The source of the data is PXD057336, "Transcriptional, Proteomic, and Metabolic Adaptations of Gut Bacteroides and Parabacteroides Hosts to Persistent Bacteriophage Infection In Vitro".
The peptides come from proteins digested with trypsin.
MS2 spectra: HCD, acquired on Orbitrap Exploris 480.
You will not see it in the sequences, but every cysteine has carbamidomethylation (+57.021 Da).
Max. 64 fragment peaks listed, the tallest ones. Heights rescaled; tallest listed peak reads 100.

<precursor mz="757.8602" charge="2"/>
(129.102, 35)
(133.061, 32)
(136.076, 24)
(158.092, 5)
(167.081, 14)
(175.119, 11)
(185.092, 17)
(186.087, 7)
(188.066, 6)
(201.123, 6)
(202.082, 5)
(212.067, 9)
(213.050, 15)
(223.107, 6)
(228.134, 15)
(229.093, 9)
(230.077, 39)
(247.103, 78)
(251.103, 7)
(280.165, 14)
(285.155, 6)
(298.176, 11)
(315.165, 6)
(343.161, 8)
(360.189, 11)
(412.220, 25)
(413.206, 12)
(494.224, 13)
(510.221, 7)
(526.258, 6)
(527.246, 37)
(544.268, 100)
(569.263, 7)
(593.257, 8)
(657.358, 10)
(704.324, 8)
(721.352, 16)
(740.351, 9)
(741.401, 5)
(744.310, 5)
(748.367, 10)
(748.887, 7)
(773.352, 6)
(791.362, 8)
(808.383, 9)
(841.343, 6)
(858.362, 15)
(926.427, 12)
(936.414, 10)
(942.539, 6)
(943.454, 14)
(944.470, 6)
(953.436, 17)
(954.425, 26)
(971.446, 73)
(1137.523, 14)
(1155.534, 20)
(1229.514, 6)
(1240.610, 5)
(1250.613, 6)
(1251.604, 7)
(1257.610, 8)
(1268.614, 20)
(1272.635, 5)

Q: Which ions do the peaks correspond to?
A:
133.061 → y1
136.076 → immonium Y
167.081 → internal PS-H2O
185.092 → internal PS
201.123 → internal SI
202.082 → internal SN
223.107 → a2
228.134 → internal NL
229.093 → y2-H2O
230.077 → y2-NH3
247.103 → y2
251.103 → b2
280.165 → internal LPS-H2O
298.176 → internal LPS
315.165 → internal SNL
343.161 → y3-NH3
360.189 → y3
412.220 → internal SNLP
494.224 → b4
526.258 → y5-H2O
527.246 → y5-NH3
544.268 → y5
569.263 → b10-H2O++
657.358 → y6
841.343 → b7-NH3
858.362 → b7
943.454 → a8
953.436 → b8-H2O
954.425 → b8-NH3
971.446 → b8
1137.523 → b10-H2O
1155.534 → b10
1250.613 → b11-H2O
1268.614 → b11

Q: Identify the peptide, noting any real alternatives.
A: YSKDYSNLPSINN (confidence 0.99)